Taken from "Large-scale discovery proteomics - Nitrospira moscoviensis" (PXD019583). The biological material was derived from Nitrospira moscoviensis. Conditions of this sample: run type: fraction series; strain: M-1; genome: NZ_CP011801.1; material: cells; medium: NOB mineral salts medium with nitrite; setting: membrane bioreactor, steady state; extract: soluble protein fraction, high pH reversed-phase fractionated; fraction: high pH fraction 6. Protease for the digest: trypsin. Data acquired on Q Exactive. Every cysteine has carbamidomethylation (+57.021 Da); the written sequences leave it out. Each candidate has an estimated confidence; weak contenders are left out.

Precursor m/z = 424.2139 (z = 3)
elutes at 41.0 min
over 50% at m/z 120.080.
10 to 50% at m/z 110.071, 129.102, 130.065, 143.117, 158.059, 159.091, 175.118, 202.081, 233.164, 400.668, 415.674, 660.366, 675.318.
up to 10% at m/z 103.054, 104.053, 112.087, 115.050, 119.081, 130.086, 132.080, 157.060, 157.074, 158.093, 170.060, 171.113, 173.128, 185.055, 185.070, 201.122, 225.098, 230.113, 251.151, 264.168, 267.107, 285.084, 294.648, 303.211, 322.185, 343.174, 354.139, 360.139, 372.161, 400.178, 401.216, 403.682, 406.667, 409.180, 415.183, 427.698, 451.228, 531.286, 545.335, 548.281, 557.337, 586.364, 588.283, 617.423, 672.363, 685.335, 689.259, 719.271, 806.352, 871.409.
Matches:
* AVTQWHELMR	95%
Mods: none
Explained intensity: 24%
Bond coverage: 5 of 9
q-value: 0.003
Organism: Nitrospira moscoviensis
Measured neutral mass: 1269.620 Da
Order taken from the database: A1-V2, T3-Q4, E7-M9
Fragment annotation: 104.053 imm(M) | 110.071 imm(H) | 112.087 imm(R-NH3) | 143.117 a2 | 158.093 y1-NH3 | 159.091 imm(W) | 171.113 b2 | 175.118 y1 | 343.174 y5^2 | 427.698 y6-NH3^2 | 548.281 y4 | 685.335 y5 | 871.409 y6